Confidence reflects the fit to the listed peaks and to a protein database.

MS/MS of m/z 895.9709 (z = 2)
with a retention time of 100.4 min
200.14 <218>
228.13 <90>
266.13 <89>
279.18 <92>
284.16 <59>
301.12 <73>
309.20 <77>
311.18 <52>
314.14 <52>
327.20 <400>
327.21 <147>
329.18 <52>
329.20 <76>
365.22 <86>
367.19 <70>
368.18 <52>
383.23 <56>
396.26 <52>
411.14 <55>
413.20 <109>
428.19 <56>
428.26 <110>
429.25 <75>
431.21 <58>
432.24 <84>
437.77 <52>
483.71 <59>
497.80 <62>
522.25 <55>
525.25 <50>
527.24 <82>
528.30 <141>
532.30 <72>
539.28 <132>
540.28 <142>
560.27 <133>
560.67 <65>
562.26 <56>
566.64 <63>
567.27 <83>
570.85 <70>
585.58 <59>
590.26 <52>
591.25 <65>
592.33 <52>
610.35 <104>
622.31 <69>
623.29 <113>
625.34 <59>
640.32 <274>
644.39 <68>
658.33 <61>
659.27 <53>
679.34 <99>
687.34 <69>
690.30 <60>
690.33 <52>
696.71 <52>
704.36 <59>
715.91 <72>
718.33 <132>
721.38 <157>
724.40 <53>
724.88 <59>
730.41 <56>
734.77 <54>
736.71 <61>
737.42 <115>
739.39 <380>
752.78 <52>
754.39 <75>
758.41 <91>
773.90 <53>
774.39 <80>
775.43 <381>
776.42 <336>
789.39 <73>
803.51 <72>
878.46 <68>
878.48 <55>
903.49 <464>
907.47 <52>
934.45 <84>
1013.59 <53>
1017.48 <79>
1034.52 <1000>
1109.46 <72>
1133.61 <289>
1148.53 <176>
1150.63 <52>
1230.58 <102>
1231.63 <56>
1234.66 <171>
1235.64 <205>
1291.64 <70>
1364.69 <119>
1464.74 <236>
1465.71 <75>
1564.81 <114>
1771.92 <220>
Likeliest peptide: NLVTETVMQMLVDVAK [0.99]
Explained intensity: 42%
Cleavages seen: 10 of 15
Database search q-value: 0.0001
From protein: Glucose-6-phosphate isomerase (GPI, Q3ZBD7)
Measured neutral mass: 1789.927 Da
Order not fixed by the main ion series: N1-L2, L11-V12, D13-K16
Peak labels: 200.14 a2 | 228.13 b2 | 309.20 b3-H2O | 327.20 b3 | 428.26 b4 | 431.21 int. VTET | 432.24 y4 | 539.28 b5-H2O | 540.28 b5-NH3 | 640.32 b6-H2O | 644.39 y6 | 739.39 b7-H2O | 758.41 y7-NH3 | 773.90 y14-NH3++ | 775.43 y7 | 903.49 y8 | 1034.52 y9 | 1133.61 y10 | 1234.66 y11 | 1464.74 y13

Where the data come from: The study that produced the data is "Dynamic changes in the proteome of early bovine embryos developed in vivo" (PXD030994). Sample from Bos taurus. The sample: strain: Holstein (donor dams); material: pooled embryos; setting: developed in vivo; time: blastocyst. The proteins had been digested by trypsin. The peptides were measured on timsTOF Pro.